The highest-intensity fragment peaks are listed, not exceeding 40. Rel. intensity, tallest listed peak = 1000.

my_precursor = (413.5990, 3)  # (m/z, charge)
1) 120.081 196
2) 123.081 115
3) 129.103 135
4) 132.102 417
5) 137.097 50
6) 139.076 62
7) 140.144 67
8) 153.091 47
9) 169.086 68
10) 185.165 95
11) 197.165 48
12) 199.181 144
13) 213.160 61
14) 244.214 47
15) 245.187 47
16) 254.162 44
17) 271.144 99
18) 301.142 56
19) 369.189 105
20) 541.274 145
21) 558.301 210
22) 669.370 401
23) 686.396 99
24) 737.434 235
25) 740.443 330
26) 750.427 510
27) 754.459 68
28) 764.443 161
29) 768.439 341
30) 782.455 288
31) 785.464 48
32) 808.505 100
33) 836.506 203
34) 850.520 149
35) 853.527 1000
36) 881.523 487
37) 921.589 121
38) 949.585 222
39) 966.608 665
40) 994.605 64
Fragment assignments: 132.102 = y1 +I | 245.187 = y2 +I | 254.162 = b2 +RP | 369.189 = b3 +D | 541.274 = b5 +AT | 271.144 = b5^2+ | 669.370 = b6 +K | 768.439 = b7 +V | 881.523 = b8 +L | 994.605 = b9 +I | 750.427 = b7-H2O | 740.443 = a7 | 853.527 = a8 | 966.608 = a9
Match: RPDATKVLIII
Probability correct: 0.99
Modifications: none | Elemental formula: C57H103N15O15 | Monoisotopic mass: 1237.7758 Da | Error: -0.5 ppm | Cleavages seen: 8 of 10 | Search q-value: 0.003 | Protein: Integrin alpha-L (ITGAL, P20701) | Residues: 252-262 | Neutral mass: 1237.775 Da | Order taken from the database: R1-P2, A4-T5

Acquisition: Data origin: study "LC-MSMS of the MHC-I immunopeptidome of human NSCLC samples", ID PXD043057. Sampled organism(s): Homo sapiens. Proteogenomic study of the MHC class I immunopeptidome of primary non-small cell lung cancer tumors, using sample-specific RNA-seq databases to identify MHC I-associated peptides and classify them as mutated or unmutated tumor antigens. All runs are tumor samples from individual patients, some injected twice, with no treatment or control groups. The sample: material: lung tumor tissue; clinical group: non-small cell lung carcinoma; extract: MHC class I immunoprecipitation (W6/32), eluted peptides. The peptides under study were measured in the absence of a protease digestion step. Measured on orbitrap.